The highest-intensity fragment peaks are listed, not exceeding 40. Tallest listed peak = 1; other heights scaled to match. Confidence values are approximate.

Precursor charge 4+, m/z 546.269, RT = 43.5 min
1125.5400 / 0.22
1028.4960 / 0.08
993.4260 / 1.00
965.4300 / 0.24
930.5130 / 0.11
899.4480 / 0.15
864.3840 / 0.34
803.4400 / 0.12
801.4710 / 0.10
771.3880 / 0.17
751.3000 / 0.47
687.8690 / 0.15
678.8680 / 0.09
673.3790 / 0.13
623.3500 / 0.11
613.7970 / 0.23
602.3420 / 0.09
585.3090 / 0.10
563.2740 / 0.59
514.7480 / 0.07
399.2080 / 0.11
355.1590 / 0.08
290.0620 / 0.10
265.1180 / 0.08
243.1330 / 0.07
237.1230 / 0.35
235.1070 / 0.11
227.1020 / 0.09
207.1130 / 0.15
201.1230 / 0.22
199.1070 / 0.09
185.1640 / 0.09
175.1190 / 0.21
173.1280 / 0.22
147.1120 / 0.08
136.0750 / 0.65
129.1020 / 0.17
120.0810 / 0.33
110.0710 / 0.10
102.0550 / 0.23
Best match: YAASSYLSLTPEQWK(+58.01)SHR [leaning, 75%]
Precursor neutral mass: 2181.047 Da
Matched peaks: 102.06 = imm(E) | 110.07 = imm(H) | 136.08 = imm(Y) | 175.12 = y1 | 207.11 = a2 | 235.11 = b2 | 355.16 = internal PEQ | 399.21 = y3 | 514.75 = y7(2+) | 563.27 = y8(2+) | 585.31 = y4 | 613.80 = y9(2+) | 771.39 = y5 | 899.45 = y6 | 1028.50 = y7 | 1125.54 = y8

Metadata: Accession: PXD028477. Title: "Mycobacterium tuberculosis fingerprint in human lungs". Species listed for the study: Homo sapiens and Mycobacterium tuberculosis H37Rv. Conditions of this sample: material: exhaled breath condensate; extract: total protein, trypsin digest. Digestion was done with trypsin. The spectra were recorded on Q Exactive HF-X.